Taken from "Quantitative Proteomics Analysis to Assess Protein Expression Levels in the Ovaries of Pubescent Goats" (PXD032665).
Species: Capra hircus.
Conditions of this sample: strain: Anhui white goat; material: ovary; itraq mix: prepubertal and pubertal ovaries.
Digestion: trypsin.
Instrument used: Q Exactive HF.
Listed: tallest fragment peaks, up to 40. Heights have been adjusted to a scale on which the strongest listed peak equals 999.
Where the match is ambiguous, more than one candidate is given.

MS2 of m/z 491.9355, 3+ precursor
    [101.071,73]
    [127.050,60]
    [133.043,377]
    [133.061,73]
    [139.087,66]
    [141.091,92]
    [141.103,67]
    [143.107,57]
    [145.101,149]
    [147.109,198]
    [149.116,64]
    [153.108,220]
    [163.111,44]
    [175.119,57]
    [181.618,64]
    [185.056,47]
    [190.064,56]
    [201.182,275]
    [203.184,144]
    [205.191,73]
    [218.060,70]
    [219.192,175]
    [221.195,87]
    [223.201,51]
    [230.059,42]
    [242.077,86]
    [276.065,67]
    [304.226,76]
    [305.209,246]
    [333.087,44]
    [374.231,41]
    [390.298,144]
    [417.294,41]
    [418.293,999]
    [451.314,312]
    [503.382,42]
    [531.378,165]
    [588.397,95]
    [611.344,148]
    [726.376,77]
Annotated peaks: {"y1 +K[iTRAQ8plex]": 451.314, "y2 +C[Carbamidomethyl]": 611.344, "y3 +D": 726.376, "b1 +[iTRAQ8plex]-L": 418.293, "b2 +I": 531.378, "b3 +G": 588.397, "a1": 390.298, "a2": 503.382, "imm. C(cam)": 133.043, "cleaved tag": 305.209}
Interpretation: [iTRAQ8plex]-LIGC[Carbamidomethyl]DC[Carbamidomethyl]K[iTRAQ8plex]
Conf.: confident, 99%
Molecular formula: C48[13C]14H108N16[15N]2O18S2; Matched intensity: 49%; Cleavages seen: 6 of 6